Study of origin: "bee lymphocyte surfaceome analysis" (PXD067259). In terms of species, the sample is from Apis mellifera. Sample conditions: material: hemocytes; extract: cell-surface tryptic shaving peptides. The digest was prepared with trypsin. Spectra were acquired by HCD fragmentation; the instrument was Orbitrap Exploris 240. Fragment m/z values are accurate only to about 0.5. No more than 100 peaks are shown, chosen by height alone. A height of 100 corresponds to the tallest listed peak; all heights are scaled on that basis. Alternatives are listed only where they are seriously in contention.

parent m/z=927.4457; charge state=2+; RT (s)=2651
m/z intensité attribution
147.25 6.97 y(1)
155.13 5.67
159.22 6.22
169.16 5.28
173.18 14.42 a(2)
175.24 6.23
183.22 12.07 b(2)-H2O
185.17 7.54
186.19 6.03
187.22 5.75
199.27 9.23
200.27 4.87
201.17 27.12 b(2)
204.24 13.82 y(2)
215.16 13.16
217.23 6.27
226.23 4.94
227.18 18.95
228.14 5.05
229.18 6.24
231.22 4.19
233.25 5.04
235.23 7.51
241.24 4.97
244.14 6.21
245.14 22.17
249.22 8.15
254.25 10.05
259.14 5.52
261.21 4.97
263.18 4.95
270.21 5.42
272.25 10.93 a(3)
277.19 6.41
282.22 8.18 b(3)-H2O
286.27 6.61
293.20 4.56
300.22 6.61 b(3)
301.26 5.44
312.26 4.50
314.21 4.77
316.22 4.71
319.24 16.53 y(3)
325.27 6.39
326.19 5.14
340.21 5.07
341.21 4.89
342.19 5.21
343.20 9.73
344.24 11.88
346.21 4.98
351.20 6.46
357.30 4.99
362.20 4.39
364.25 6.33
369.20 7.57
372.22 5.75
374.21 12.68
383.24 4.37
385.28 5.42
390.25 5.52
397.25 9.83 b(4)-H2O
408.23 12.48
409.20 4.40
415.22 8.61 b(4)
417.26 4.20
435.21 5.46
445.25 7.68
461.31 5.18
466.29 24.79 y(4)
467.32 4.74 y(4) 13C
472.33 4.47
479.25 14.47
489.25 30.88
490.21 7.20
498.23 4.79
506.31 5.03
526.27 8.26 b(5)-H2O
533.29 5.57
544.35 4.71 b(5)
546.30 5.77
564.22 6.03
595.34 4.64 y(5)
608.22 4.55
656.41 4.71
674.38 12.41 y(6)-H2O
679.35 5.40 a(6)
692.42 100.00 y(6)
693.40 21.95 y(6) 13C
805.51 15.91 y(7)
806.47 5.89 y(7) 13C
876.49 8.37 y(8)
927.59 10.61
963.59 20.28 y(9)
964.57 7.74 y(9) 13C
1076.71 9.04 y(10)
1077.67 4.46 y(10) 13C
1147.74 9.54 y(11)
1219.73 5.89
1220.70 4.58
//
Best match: EAVDEYAISALPEFDGK
Chance of being right: 99%
Modifications: none; Calculated monoisotopic mass: 1852.8731 Da; Precursor mass error: +2.0 ppm; Explained intensity: 44%; Cleavage: one end was not made by the enzyme; Residues whose order the peaks leave open: E1-A2